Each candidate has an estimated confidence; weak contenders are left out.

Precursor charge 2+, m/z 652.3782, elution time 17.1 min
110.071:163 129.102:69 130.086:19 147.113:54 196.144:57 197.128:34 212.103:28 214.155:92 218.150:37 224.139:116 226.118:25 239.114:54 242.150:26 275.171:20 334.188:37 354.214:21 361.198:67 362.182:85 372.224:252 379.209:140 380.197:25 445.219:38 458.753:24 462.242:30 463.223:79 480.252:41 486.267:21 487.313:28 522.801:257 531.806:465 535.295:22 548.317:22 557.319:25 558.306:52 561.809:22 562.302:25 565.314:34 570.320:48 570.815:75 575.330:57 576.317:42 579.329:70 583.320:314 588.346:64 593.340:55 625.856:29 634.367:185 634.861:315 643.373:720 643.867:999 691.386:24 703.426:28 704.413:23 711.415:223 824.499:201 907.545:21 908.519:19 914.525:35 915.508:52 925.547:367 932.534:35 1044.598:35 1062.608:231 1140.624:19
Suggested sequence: QLHTIKPNPGAK
Conf.: secure
Other possibilities: none close
Modified residues: none; Calculated monoisotopic mass: 1302.7408 Da; Error: +0.8 ppm; Bonds covered: 11 of 11; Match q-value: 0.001; Protein's organism: Akkermansia muciniphila; Observed mass: 1302.742 Da; Peptide ends: one end was not made by the enzyme; Residues the ladder does not order: none
Assigned peaks: 147.113 y1 | 218.150 y2 | 275.171 y3 | 372.224 y4 | 486.267 y5 | 583.320 y6 | 711.415 y7 | 824.499 y8 | 925.547 y9 | 1062.608 y10 | 531.806 y10++ | 588.346 y11++ | 242.150 b2 | 379.209 b3 | 480.252 b4 | 593.340 b5 | 932.534 b8 | 579.329 b11++ | 129.102 y1-H2O | 130.086 y1-NH3 | 354.214 y4-H2O | 908.519 y9-NH3 | 1044.598 y10-H2O | 522.801 y10-H2O++ | 224.139 b2-H2O | 361.198 b3-H2O | 362.182 b3-NH3 | 462.242 b4-H2O | 575.330 b5-H2O | 576.317 b5-NH3 | 703.426 b6-H2O | 704.413 b6-NH3 | 914.525 b8-H2O | 915.508 b8-NH3 | 535.295 b10-NH3++ | 1140.624 b11-NH3 | 570.320 b11-H2O++ | 570.815 b11-NH3++ | 214.155 a2 | 643.373 parent-H2O++ | 643.867 parent-NH3++ | 212.103 internal PN | 226.118 internal PGA | 239.114 internal HT | 110.071 immonium H

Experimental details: Source organism: Akkermansia muciniphila ATCC BAA-835. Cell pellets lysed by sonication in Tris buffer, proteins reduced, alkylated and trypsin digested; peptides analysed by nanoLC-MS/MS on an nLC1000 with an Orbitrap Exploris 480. Conditions of this sample: strain: MucT (ATCC BAA-835); material: cells; medium: basal medium; treatment: vehicle control; time: 21 h. The protease here was trypsin. Fragmentation by HCD; spectra measured on Orbitrap Exploris 480.